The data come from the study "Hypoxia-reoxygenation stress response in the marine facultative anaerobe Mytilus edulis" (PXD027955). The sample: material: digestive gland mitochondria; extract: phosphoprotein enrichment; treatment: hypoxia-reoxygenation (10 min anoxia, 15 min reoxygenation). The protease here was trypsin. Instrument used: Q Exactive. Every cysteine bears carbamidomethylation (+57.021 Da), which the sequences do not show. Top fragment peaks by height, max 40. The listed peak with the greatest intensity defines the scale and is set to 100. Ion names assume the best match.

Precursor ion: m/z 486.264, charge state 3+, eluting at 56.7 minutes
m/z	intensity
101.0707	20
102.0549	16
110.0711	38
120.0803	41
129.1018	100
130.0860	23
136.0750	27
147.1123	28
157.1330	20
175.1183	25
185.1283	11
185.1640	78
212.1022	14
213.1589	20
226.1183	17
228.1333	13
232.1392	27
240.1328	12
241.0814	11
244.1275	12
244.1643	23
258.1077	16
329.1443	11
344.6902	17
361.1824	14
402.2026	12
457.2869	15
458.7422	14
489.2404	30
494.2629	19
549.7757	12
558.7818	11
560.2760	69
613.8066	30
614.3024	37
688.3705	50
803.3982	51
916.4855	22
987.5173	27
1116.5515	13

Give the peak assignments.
{"y1": 175.1183, "y2": 232.1392, "y3": 361.1824, "y4": 489.2404, "y5": 560.2760, "y6": 688.3705, "y6++": 344.6902, "y7": 803.3982, "y7++": 402.2026, "y8": 916.4855, "y8++": 458.7422, "y9": 987.5173, "y9++": 494.2629, "y10": 1116.5515, "y10++": 558.7818, "b2": 213.1589, "y10-H2O++": 549.7757, "y11-H2O++": 613.8066, "y11-NH3++": 614.3024, "a2": 185.1640, "internal AL-CO": 157.1330, "internal AL": 185.1283, "internal VQ": 228.1333, "internal DK": 244.1275, "internal QE": 258.1077, "internal QEA": 329.1443, "immonium Q": 101.0707, "immonium E": 102.0549}

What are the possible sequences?
1. LVQEALDKAQEGR [very high, 99%]